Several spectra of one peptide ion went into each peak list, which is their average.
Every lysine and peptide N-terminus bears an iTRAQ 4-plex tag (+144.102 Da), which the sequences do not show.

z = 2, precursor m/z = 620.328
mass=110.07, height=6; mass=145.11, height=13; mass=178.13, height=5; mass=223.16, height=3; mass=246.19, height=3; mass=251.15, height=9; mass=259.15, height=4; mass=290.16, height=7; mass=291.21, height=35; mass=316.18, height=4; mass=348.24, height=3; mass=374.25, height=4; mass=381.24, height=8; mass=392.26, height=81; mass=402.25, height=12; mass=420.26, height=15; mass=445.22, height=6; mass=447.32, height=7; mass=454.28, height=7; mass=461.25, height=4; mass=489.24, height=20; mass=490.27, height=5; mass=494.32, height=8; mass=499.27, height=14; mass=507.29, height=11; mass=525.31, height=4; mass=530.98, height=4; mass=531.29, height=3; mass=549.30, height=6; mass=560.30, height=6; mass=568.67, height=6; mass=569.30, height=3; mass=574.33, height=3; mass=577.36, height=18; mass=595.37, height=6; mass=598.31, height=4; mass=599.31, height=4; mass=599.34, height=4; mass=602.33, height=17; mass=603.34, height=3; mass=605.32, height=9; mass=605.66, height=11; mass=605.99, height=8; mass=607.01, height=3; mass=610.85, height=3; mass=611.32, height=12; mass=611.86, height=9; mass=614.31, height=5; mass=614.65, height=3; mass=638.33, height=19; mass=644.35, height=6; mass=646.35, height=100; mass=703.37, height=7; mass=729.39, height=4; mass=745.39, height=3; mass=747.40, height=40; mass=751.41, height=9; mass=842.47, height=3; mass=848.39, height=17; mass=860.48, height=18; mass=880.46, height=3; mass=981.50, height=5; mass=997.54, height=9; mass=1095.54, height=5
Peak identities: y1 +K 291.21, y2 +T 392.26, y3 +D 507.29, y4 +M 638.33, y5 +I 751.41, y6 +E 880.46, y7 +T 981.50, b1 +N 259.15, b3 +TE 489.24, b4 +I 602.33, b6 +MD 848.39, y2-H2O 374.25, a3 461.25, a4 574.33, precursor-H2O++ 611.32, intact tag 145.11, b4 isotope 603.34
Potential peptides: {"NTEIMDTK": "99%"}
PTMs: only the fixed ones
Chemical formula: C46[13C]6H90N12[15N]2O18S
Theoretical neutral mass: 1238.6420 Da

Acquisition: Origin (species): Plasmodium falciparum. Acquired with HCD fragmentation.